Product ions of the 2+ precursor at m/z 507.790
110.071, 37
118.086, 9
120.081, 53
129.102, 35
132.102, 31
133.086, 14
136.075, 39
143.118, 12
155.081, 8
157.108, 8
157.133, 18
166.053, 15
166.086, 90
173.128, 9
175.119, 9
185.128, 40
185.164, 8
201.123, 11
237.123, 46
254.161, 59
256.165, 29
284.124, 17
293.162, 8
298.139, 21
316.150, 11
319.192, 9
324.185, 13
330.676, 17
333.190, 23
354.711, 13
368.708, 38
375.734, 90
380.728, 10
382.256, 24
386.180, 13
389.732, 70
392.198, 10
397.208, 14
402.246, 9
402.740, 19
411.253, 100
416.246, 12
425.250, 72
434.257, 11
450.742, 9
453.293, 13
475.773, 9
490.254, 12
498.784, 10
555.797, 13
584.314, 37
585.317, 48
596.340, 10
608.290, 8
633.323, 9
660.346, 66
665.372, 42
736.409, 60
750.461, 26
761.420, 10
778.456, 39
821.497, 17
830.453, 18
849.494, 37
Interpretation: RPKPGELAF (0.99)
Formula: C47H75N13O12 | Monoisotopic mass: 1013.5658 Da | Backbone bonds with an ion: 5 of 8 | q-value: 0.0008 | Precursor neutral mass: 1013.565 Da | Residues whose order the peaks leave open: R1-P2, P4-E6
Fragment ions:
120.081 Imm-F
166.086 y1
237.123 y2
254.161 b2
284.124 int PGE
324.185 b6-H2O^2
333.190 b6^2
380.728 b7-H2O^2
382.256 b3
389.732 b7^2
397.208 int PGEL
416.246 b8-H2O^2
425.250 b8^2
498.784 parent-H2O^2
633.323 y6
665.372 b6
750.461 a7
761.420 y7
778.456 b7
821.497 a8
849.494 b8

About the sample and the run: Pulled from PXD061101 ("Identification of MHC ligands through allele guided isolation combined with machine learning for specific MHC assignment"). The sample was obtained from Homo sapiens. Take into account that no protease digestion was applied to these peptides. Instrument used: Q Exactive. Fragmentation used: HCD.